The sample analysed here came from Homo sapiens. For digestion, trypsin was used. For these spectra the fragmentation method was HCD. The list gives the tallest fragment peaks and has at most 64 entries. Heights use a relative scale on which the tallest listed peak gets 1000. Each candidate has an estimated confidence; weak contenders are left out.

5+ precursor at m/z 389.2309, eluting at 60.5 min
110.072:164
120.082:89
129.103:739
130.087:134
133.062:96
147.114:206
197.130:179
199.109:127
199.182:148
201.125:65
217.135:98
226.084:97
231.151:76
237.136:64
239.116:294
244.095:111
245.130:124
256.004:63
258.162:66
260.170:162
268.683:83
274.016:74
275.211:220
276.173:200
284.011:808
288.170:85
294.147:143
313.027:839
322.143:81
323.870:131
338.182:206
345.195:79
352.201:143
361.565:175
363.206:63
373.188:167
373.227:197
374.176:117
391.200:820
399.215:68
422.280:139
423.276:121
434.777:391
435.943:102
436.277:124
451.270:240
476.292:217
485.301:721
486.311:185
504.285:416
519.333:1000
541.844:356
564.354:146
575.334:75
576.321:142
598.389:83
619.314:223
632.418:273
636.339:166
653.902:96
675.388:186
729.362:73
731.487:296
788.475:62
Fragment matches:
147.114 → y1+
275.211 → y2+
422.280 → y3+
519.333 → y4+
260.170 → y4++
632.418 → y5+
731.487 → y6+
434.777 → y7++
485.301 → y8++
323.870 → y8+++
541.844 → y9++
361.565 → y9+++
598.389 → y10++
276.173 → b2+
391.200 → b3+
504.285 → b4+
619.314 → b5+
129.103 → y1-H2O+
130.087 → y1-NH3+
476.292 → y8-H2O++
653.902 → y11-NH3++
258.162 → b2-H2O+
373.188 → b3-H2O+
374.176 → b3-NH3+
729.362 → b6-H2O+
363.206 → a3+
217.135 → int(PF-CO)
237.136 → int(HV)
239.116 → int(TH)
244.095 → int(DQ)
245.130 → int(PF)
338.182 → int(THV)
352.201 → int(ITH)
373.227 → int(PFK)
451.270 → int(ITHV)
486.311 → int(LPFK)
110.072 → immonium H
120.082 → immonium F
ID: KFDLDQLITHVLPFKK 99%
Protein match: All-trans-retinol dehydrogenase [NAD(+)] ADH7 (ADH7, P40394); Residues: 351-366; Order not fixed by the main ion series: K1-F2